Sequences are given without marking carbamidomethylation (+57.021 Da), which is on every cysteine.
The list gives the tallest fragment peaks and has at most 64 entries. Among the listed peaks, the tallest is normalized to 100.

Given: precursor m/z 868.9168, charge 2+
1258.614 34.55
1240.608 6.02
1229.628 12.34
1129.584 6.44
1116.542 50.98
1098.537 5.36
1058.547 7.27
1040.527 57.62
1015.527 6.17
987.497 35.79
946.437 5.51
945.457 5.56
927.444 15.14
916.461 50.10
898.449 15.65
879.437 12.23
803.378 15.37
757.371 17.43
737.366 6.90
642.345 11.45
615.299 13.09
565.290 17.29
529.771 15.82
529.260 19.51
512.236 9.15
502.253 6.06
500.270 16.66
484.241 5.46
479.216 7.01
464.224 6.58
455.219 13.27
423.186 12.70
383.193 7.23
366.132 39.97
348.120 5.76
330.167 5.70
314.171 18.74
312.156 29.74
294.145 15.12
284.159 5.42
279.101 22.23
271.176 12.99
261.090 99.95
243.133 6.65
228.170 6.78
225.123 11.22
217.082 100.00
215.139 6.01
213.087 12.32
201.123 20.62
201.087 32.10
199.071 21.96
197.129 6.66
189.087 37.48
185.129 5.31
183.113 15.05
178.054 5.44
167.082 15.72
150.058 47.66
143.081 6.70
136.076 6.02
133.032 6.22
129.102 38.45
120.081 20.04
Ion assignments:
y2-H2O 261.090
b9-H2O 1040.527
y1 150.058
y3 366.132
b11 1258.614
ELS-H2O internal 312.156
y2 279.101
b4 529.260
LAE internal 314.171
b6 757.371
b10++ 565.290
KEEL internal 500.270
b9++ 529.771
b8-H2O 927.444
b2 271.176
b5 642.345
b4-NH3 512.236
b9 1058.547
b3-NH3 383.193
y4 479.216
b1 143.081
b8-H2O++ 464.224
b10 1129.584
b11-H2O 1240.608
y3-H2O 348.120
ELS internal 330.167
b8 945.457
Match: (+43.01)-VKEELDSTLAELSEM - 80%
Observed mass: 1735.819 Da

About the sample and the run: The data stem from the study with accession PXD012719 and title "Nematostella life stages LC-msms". The sample was obtained from Nematostella vectensis. Digestion was done with trypsin. Instrument of acquisition: Q Exactive. Multiply charged fragments may be listed at their singly charged m/z, since the data were charge-deconvoluted.